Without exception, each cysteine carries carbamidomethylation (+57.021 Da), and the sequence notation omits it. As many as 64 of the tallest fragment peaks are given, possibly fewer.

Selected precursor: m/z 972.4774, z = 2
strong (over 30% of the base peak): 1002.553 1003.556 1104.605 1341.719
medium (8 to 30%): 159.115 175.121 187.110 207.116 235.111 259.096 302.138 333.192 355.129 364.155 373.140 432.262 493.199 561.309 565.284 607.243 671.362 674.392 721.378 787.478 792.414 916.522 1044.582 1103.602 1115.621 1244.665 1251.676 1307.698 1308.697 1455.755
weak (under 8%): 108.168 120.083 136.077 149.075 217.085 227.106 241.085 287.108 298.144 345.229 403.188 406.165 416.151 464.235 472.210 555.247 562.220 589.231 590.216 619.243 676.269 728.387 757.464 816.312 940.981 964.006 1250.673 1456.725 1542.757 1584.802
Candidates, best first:
  SVDTSM(ox)GFTPLAGVTMGTR, 99%
Calculated mass: 1942.9128 Da | Error: +14.1 ppm | Bond coverage: 13 of 18 | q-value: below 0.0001 | Observed mass: 1942.940 Da
Fragment ions:
175.121 → y1
333.192 → y3
464.235 → y4
565.284 → y5
721.378 → y7
792.414 → y8
1002.553 → y10
1103.602 → y11
1250.673 → y12
1307.698 → y13
187.110 → b2
302.138 → b3
403.188 → b4
472.210 → b5-18
619.243 → b6-18
676.269 → b7-18
159.115 → a2
120.083 → imm. F
1003.556 → y10 iso1
1251.676 → y12 iso1

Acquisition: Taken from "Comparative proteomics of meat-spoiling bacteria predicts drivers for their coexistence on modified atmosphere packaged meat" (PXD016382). The digesting enzyme was trypsin. Run on Q Exactive HF-X, fragmented with HCD.